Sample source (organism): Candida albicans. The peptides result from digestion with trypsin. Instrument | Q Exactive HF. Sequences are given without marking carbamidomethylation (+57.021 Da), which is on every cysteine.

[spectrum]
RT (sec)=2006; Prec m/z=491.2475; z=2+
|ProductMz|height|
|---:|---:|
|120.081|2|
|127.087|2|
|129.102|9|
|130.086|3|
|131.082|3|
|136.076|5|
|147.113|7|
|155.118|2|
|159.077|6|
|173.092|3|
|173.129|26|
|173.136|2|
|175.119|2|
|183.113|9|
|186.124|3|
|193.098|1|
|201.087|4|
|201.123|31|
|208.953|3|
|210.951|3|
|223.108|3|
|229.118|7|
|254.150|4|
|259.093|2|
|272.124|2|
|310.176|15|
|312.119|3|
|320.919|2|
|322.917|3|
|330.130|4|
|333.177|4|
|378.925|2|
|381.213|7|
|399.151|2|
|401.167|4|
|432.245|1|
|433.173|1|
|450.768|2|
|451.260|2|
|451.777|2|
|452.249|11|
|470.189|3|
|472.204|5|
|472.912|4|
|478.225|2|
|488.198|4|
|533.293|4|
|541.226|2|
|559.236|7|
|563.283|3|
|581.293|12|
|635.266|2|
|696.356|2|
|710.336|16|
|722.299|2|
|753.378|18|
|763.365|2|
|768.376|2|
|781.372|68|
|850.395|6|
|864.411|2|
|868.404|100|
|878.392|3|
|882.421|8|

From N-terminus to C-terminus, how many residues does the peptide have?
The peptide is 9 residues long.

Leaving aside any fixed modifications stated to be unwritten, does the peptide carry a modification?
No, none.

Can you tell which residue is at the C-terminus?
Residue: lysine (K).

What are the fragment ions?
{"y1-H2O": 129.102, "y1-NH3": 130.086, "internal SA-CO": 131.082, "Y immonium": 136.076, "y1": 147.113, "internal SA": 159.077, "internal AE-CO": 173.092, "a2": 173.129, "b2-H2O": 183.113, "internal AE": 201.087, "b2": 201.123, "b3-H2O": 254.150, "internal EE": 259.093, "internal EAA": 272.124, "y2": 310.176, "internal AEE-H2O": 312.119, "internal AEE": 330.130, "y3": 381.213, "internal AEEA": 401.167, "y4": 452.249, "y5-H2O": 563.283, "y5": 581.293, "y6": 710.336, "y7-H2O": 763.365, "y7": 781.372, "y8-H2O": 850.395, "y8": 868.404}

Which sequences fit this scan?
1. ISAEEAAYK (99%)

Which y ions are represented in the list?
y1, y2, y3, y4, y5, y6, y7 and y8.